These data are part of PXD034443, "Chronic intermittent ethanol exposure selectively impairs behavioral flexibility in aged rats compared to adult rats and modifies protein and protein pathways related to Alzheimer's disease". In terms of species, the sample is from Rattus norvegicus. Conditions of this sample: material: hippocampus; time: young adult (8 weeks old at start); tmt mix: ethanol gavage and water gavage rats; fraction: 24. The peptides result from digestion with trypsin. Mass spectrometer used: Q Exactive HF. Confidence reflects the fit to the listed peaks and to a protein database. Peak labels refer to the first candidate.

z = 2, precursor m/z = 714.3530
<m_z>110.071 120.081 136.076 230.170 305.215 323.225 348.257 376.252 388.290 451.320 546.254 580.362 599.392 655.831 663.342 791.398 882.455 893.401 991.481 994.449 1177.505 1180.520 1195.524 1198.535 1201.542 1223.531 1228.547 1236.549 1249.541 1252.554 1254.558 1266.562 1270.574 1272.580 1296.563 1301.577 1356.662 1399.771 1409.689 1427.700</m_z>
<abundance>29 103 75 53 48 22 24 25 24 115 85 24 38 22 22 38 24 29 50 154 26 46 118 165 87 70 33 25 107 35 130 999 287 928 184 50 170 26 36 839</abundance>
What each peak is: none made
Peptide matches: not identified
Precursor neutral mass: 1426.691 Da